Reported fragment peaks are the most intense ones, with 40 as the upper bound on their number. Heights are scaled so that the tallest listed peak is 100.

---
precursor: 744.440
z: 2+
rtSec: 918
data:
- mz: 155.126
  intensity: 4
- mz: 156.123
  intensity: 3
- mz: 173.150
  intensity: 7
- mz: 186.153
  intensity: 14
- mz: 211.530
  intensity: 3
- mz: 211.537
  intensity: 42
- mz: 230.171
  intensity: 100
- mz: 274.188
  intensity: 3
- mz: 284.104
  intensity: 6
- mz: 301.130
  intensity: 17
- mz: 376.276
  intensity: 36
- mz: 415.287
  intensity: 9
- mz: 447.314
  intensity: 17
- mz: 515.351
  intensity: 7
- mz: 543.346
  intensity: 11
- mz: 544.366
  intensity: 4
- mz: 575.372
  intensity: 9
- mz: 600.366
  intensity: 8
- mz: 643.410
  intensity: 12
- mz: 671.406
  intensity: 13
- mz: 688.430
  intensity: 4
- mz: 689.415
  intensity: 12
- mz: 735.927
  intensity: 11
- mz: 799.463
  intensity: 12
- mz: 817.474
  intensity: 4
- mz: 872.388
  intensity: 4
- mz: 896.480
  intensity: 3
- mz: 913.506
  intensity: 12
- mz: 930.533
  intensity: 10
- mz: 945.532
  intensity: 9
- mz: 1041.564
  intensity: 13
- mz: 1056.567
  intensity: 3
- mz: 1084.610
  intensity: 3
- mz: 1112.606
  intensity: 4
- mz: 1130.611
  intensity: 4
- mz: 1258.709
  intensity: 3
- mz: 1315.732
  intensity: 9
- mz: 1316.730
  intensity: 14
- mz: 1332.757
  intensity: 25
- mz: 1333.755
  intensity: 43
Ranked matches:
- K(tmt)GQGAQNQAK(tmt): 0.80
- (tmt)-KGQGAQNQAK(tmt): 0.15
Species: Mus musculus; Neutral mass: 1486.865 Da
Annotated peaks for the leading candidate: 230.171 [intact tag] | 376.276 [y1] | 447.314 [y2] | 1041.564 [b8] | 671.406 [b5] | 913.506 [b7] | 643.410 [a5] | 689.415 [y4] | 799.463 [b6] | 543.346 [b3] | 735.927 [precursor-17^2] | 575.372 [y3] | 415.287 [b2] | 945.532 [y7] | 600.366 [b4] | 515.351 [a3] | 1130.611 [y9] | 817.474 [y5] | 1112.606 [b9] | 1056.567 [y8-17] | 1084.610 [a9] | 896.480 [b7-17]

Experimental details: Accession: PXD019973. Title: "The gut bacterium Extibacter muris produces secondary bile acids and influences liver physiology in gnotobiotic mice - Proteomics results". Taxon: Mus musculus. Conditions of this sample: material: liver. The protein sample was treated with trypsin for digestion. Spectra were acquired on Q Exactive HF.